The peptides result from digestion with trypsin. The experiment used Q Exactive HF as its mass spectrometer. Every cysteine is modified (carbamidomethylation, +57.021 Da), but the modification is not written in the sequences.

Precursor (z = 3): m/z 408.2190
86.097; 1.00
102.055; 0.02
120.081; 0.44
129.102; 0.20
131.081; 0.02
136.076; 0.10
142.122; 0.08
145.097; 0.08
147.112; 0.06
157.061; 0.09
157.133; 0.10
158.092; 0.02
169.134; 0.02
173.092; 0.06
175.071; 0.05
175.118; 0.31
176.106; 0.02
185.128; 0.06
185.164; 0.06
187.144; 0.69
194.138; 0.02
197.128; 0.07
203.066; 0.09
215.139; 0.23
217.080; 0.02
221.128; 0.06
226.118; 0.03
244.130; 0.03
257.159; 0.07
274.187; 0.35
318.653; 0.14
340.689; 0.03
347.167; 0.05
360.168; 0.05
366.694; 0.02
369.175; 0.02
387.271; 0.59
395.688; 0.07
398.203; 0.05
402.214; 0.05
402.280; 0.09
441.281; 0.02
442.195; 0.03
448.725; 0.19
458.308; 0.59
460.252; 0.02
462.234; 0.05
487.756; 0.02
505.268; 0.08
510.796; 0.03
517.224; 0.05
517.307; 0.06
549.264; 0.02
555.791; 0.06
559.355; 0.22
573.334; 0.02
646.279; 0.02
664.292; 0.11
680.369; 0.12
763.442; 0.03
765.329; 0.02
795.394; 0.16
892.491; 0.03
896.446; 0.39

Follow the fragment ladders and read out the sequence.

The precursor at m/z 408.2190 with charge 3+ has a neutral mass of 1221.635 Da.

y series, read from the C-terminus, beginning at water plus a proton (19.018):
y1 175.118: +156.100 = R
y2 274.187: +99.069 = V
y3 387.271: +113.084 = L/I
y4 458.308: +71.037 = A
y5 559.355: +101.047 = T
y7 763.442: +204.087 = possibly F + G (order not shown)
y8 892.491: +129.049 = E
Between the last y ion and the whole peptide (MH+): 330.15 = residues not identified by this step

Stepping through the b ions from the N-terminus, beginning from a proton (1.007):
b2 203.066: +202.059 = possibly A + M, or D + S (order not shown)
b 517.224: +314.158 = possibly K + W (order not shown)
b 664.292: +147.068 = F

Across the two ladders, b 203.066 to the complement of y 892.491: 128.09 = K
Across the two ladders, b 517.224 to the complement of y 763.442: 57.02 = G

Putting the steps together: {202.059}KEGFTALVR. This is not a full sequence. Mass does not tell L from I, so L stands for either.

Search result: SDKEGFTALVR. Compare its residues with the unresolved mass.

The gap of 202.059 is SD, calculated 202.059.
The whole peptide comes to 1221.635 Da, against 1221.635 measured.

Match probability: 99%
What each peak is:
* 86.097 = immonium L/I
* 458.308 = y4
* 387.271 = y3
* 120.081 = immonium F
* 274.187 = y2
* 175.118 = y1
* 559.355 = y5
* 664.292 = b6
* 157.133 = int AL-CO
* 203.066 = b2
* 145.097 = int TA-CO
* 257.159 = y2-NH3
* 173.092 = int TA
* 185.128 = int AL
* 517.224 = b5
* 175.071 = a2
* 402.214 = prec-H2O 3+
* 462.234 = int KEGF
* 763.442 = y7
* 442.195 = b4-H2O
* 244.130 = int DK
* 892.491 = y8
* 510.796 = y9 2+
* 646.279 = b6-H2O
* 158.092 = y1-NH3
* 102.055 = immonium E
* 441.281 = y4-NH3
* 194.138 = y3 2+